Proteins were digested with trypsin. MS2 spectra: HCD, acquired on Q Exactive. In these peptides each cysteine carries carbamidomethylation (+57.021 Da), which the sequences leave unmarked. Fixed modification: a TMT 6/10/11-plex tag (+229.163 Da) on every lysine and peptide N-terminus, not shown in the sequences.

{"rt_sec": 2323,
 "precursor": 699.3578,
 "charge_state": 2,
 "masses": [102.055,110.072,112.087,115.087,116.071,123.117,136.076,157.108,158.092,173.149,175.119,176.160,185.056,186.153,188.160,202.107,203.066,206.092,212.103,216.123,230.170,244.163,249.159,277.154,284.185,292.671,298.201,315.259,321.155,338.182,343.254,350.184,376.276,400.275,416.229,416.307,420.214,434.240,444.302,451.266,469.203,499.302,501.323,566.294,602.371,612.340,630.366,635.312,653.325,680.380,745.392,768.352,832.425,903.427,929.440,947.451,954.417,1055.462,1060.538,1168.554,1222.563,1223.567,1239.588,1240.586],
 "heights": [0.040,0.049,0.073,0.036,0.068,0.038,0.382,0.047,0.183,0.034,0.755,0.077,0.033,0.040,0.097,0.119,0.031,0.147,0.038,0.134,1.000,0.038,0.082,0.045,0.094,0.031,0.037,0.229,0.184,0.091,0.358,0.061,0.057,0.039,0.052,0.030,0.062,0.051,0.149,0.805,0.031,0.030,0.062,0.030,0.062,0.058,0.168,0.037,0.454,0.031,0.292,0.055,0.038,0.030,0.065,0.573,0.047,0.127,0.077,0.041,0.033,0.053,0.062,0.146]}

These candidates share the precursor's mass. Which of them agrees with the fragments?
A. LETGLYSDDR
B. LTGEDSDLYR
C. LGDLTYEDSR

B - LTGEDSDLYR. b and y ions matched: 5 for A, 16 for B and 4 for C.

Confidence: 99%
Labelled peaks:
immonium E 102.055
immonium R-NH3 112.087
immonium Y 136.076
y1-H2O 157.108
y1-NH3 158.092
y1 175.119
int. DS-H2O 185.056
int. DS 203.066
tag ion 230.170
int. LY-CO 249.159
int. LY 277.154
a1 315.259
y2-NH3 321.155
y2 338.182
b1 343.254
a2 416.307
y3-NH3 434.240
b2 444.302
y3 451.266
y8-NH3^2+ 469.203
b3 501.323
y4 566.294
a4 602.371
b4 630.366
y5-H2O 635.312
y5 653.325
b5 745.392
y6 768.352
b6 832.425
b7-H2O 929.440
b7 947.451
y8 954.417
y9 1055.462
b8 1060.538